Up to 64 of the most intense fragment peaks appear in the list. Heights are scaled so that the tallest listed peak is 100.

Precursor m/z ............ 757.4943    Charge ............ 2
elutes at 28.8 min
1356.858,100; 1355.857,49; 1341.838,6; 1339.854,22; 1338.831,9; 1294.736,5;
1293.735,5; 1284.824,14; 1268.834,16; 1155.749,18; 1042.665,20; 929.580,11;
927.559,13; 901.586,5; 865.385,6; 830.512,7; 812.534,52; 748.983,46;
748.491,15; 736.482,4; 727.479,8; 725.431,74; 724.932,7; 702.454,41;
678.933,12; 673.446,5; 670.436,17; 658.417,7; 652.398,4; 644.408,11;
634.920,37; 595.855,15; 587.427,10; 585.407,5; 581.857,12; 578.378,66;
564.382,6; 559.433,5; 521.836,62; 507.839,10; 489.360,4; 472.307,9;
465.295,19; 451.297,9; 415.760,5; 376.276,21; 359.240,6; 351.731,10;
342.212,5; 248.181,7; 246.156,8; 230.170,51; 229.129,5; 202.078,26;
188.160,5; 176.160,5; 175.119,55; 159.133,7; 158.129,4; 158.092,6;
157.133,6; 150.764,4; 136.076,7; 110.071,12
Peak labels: 175.12 (y1), 246.16 (y2), 359.24 (y3), 585.41 (y5), 812.53 (y7), 927.56 (y8), 587.43 (b1), 702.45 (b2), 830.51 (b3), 929.58 (b4), 465.30 (b4++), 1042.67 (b5), 521.84 (b5++), 1155.75 (b6), 578.38 (b6++), 1268.83 (b7), 634.92 (b7++), 670.44 (b8++), 158.09 (y1-NH3), 229.13 (y2-NH3), 342.21 (y3-NH3), 559.43 (a1), 901.59 (a4), 748.49 (precursor-H2O++), 748.98 (precursor-NH3++), 230.17 (intact tag)
Putative peptide: (+229.16)-K(+229.16)DQVLILAR (0.99)
Modifications: a TMT 6/10/11-plex tag on the N-terminus and a TMT 6/10/11-plex tag on K1; Mass error: -1.1 ppm; Matched intensity: 53%; Cleavages seen: 8 of 8; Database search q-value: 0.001; From protein: Acyltransferase domain-containing protein (EU348_06885, A0A411DKL9)

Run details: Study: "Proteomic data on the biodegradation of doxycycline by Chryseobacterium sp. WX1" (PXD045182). Sampled organism(s): Chryseobacterium sp. P567. Experimental condition: strain: WX1; material: cells; time: 24 h; medium: doxycycline degradation medium. The peptides come from proteins digested with trypsin. MS/MS on Orbitrap Exploris 480, fragmentation by HCD.